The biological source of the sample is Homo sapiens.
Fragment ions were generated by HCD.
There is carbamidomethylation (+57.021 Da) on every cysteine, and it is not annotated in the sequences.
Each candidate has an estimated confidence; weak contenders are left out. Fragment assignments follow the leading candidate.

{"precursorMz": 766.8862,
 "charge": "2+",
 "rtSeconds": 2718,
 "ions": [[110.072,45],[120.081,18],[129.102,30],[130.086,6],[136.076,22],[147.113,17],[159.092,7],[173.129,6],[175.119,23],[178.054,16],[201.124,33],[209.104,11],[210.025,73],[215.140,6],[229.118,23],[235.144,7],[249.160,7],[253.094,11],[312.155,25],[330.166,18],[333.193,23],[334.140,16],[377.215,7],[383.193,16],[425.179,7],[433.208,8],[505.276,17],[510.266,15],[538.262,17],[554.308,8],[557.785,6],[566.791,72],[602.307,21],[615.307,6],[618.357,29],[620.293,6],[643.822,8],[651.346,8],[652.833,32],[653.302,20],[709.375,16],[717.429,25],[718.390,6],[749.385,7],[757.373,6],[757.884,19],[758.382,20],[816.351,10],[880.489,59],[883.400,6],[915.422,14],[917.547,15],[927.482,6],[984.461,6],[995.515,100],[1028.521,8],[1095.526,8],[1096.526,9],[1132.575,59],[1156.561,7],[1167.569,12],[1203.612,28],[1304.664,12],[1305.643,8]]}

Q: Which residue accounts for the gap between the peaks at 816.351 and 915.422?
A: Subtraction gives 99.071, which matches the residue mass of valine (V) (99.068).

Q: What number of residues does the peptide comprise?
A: Peptide length = 13 residues.

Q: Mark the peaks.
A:
y1: 175.119
y3: 377.215
y4: 505.276
y5: 618.357
y6: 717.429
y7: 880.489
y8: 995.515
y9: 1132.575
y9++: 566.791
y10: 1203.612
y10++: 602.307
y11: 1304.664
y11++: 652.833
y12++: 709.375
b2: 229.118
b3: 330.166
b5: 538.262
b7: 816.351
b8: 915.422
b10: 1156.561
y9-H2O++: 557.785
y11-H2O++: 643.822
b3-H2O: 312.155
b4-H2O: 383.193
a2: 201.124
a5: 510.266
precursor-H2O++: 757.884
precursor-NH3++: 758.382
internal AH: 209.104
internal LT: 215.140
internal HD: 253.094
internal TAHD: 425.179
imm. H: 110.072
imm. Y: 136.076

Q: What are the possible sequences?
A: N(+0.98)LTAHDYVIQTTR
Estimated confidence: secure, 99%

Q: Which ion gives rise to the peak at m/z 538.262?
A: Ion: b5. m/z: 538.262. Corresponds to the first 5 residues (NLTAH), charge 1+.

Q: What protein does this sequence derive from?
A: Napsin-A (NAPSA, O96009), residues 336 to 348.

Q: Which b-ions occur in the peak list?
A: b2, b3, b5, b7, b8 and b10.

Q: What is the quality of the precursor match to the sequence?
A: -3.4 ppm, based on a calculated m/z of 766.8888.